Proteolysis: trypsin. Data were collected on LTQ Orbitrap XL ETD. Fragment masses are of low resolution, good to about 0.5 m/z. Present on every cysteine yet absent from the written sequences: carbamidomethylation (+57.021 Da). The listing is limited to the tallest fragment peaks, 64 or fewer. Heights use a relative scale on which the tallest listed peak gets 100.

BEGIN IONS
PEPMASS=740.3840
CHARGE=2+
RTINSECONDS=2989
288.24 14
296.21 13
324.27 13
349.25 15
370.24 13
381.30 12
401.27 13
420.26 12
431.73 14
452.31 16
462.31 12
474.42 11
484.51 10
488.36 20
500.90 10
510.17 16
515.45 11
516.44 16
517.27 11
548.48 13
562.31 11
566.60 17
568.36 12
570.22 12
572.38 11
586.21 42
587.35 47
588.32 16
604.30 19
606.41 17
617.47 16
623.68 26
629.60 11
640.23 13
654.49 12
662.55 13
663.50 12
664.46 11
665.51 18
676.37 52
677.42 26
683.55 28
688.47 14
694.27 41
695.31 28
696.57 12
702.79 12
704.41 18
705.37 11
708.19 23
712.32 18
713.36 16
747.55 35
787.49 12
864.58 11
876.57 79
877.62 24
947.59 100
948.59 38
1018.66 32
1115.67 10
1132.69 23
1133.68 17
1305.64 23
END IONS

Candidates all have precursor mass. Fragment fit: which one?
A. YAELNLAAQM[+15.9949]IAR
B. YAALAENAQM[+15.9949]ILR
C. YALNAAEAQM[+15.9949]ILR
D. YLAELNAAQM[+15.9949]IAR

C - YALNAAEAQM[+15.9949]ILR.

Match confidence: 99%
Ion assignments:
- 288.24: y(2)
- 401.27: y(3)
- 462.31: b(4)
- 474.42: y(8)(2+)
- 548.48: y(4)
- 587.35: b(6)-NH3
- 588.32: b(6)-NH3+i
- 604.30: b(6)
- 676.37: y(5)
- 677.42: y(5)+i
- 747.55: y(6)
- 787.49: b(8)-NH3
- 876.57: y(7)
- 877.62: y(7)+i
- 947.59: y(8)
- 948.59: y(8)+i
- 1018.66: y(9)
- 1115.67: y(10)-NH3
- 1132.69: y(10)
- 1133.68: y(10)+i
- 1305.64: b(12)